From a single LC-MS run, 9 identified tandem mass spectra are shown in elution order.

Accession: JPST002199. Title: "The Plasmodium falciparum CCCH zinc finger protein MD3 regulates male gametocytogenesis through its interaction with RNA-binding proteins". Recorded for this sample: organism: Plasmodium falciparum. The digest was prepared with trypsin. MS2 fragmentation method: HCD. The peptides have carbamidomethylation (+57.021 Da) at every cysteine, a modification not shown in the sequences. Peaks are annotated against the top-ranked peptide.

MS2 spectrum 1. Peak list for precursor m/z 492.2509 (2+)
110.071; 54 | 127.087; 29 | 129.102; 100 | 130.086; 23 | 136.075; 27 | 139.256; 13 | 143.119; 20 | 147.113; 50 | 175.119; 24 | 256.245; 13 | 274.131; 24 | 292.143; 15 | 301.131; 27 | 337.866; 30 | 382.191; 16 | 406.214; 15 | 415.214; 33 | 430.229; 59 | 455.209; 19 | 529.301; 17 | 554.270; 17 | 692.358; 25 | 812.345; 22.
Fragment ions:
y1-H2O 129.102
y4 430.229
immonium H 110.071
y1 147.113
y7++ 415.214
a2 127.087
immonium Y 136.075
int HY 301.131
y6 692.358
b3-H2O 274.131
y1-NH3 130.086
b4 455.209
y5 529.301
b5 554.270
b3 292.143
y7-H2O++ 406.214
ID: GPHYVPGEK
P(correct): 0.99

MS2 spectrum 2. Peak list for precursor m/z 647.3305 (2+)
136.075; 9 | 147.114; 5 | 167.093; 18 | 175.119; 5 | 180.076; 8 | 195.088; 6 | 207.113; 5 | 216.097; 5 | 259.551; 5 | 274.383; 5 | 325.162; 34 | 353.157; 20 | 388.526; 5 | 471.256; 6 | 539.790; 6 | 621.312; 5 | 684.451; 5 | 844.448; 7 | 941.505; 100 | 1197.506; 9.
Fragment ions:
y8 941.505
a4 325.162
b4 353.157
int GH-CO 167.093
y7 844.448
int GH 195.088
y8++ 471.256
y9++ 539.790
y1 175.119
b3 216.097
ID: SAGHPEGEQIIR
P(correct): 0.90

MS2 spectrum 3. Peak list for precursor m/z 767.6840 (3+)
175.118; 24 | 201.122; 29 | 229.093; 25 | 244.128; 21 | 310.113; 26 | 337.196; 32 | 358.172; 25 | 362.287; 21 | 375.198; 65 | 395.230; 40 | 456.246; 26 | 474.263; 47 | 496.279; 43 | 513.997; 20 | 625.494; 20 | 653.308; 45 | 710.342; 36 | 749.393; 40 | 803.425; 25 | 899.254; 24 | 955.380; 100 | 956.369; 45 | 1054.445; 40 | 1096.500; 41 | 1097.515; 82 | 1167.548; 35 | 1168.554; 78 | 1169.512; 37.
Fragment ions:
b9 955.380
y3 375.198
y4 474.263
b10 1054.445
a2 201.122
y7 803.425
y3-NH3 358.172
y2-NH3 244.128
ID: DLEHGSSNDVNNNTDTLVNNK as its M+1 isotope
P(correct): 0.90

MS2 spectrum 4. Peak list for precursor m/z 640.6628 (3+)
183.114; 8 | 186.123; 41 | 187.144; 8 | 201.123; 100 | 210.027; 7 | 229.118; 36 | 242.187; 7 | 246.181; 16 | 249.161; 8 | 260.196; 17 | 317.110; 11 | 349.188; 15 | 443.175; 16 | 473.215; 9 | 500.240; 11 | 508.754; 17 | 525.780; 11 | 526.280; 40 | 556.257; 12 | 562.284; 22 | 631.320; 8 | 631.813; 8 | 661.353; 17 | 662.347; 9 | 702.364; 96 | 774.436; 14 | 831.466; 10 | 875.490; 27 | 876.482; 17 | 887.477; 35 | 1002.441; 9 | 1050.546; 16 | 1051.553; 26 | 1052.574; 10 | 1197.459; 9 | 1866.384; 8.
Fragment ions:
y8 875.490
y5 562.284
y6 661.353
y2 246.181
y7 774.436
b8++ 473.215
ID: KSDNKENEVTLVSNDVK as its M+1 isotope
P(correct): 0.90

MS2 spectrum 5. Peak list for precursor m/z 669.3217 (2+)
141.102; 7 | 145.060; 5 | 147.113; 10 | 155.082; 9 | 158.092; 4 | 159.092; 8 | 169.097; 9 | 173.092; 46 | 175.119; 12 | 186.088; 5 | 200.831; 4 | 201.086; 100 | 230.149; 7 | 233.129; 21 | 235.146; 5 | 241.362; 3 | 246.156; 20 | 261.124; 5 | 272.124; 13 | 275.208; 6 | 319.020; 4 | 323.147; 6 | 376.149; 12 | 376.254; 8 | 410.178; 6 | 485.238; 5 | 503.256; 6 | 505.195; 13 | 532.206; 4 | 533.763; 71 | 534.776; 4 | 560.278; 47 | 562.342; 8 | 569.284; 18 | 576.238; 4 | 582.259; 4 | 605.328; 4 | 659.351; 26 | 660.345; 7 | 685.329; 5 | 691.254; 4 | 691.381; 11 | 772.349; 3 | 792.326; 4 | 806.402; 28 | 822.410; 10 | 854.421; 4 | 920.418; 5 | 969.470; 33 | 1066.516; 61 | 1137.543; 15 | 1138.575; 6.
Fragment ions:
b2 201.086
y8++ 533.763
y8 1066.516
y9-H2O++ 560.278
a2 173.092
y7 969.470
y6 806.402
int PY-CO 233.129
y9++ 569.284
y9 1137.543
int PYDE 505.195
b3 272.124
int PYD 376.149
y5 691.381
y1 147.113
int AP 169.097
y3 376.254
y4 562.342
immonium W 159.092
int AP-CO 141.102
int TK 230.149
y2 275.208
int PY 261.124
y7++ 485.238
int DEWT 532.206
ID: AEAPYDEWTKK
P(correct): 0.99

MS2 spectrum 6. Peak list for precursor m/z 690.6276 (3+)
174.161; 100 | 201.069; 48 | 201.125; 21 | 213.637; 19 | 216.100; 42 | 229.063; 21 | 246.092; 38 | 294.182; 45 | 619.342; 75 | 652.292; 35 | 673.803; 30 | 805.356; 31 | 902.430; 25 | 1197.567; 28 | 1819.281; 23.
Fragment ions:
y2 294.182
b2 246.092
y5 652.292
y11++ 673.803
y7 902.430
b2-NH3 229.063
ID: MNTNFDSNNEHLNDEFK as its M+1 isotope
P(correct): 0.90

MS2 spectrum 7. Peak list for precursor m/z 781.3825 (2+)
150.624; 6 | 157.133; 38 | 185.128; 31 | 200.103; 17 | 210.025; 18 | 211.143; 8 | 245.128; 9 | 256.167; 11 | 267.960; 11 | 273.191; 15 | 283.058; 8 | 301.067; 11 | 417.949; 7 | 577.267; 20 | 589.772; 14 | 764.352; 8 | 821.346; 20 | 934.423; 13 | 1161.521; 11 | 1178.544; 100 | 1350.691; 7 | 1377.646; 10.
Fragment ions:
y10 1178.544
a2 157.133
b2 185.128
y7 821.346
y5 577.267
int AQ 200.103
y10++ 589.772
y8 934.423
b3 256.167
y10-NH3 1161.521
y12 1377.646
y2-NH3 245.128
ID: AIAQPFLEDSNNSR
P(correct): 0.90

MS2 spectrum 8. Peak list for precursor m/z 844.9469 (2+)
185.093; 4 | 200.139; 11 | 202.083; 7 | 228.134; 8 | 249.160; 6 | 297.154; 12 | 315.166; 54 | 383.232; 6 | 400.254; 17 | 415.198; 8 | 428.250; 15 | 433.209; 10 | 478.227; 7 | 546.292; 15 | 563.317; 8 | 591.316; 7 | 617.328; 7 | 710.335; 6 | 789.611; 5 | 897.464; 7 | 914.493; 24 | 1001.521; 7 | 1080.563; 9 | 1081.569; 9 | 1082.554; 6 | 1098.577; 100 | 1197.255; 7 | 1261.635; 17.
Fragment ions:
y10 1098.577
b3 315.166
y8 914.493
y11 1261.635
a4 400.254
b4 428.250
b3-H2O 297.154
int NL-CO 200.139
y10-H2O isotope 1081.569
y10-H2O 1080.563
int NL 228.134
a5 563.317
int SN 202.083
int SNLY 478.227
b5 591.316
y5 617.328
y9 1001.521
y8-NH3 897.464
int PS 185.093
ID: LSNLYPSPSINNIEK
P(correct): 0.90

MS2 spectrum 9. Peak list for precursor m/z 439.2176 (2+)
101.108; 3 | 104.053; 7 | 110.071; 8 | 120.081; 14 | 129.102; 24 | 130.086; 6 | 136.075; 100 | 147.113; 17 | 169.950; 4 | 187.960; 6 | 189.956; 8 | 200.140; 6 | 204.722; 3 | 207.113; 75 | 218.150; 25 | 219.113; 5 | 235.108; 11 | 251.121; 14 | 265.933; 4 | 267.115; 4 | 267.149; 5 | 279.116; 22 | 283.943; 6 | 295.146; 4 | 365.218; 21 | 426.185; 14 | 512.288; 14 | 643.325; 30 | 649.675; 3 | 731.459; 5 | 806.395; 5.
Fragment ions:
immonium Y 136.075
a2 207.113
y5 643.325
y2 218.150
y1-H2O 129.102
int MF 279.116
y3 365.218
y1 147.113
int MF-CO 251.121
immonium F 120.081
int MFF 426.185
y4 512.288
b2 235.108
immonium M 104.053
y1-NH3 130.086
y2-H2O 200.140
int FF-CO 267.149
int FA 219.113
y6 806.395
int FF 295.146
immonium K 101.108
ID: AYMFFAK
P(correct): 0.99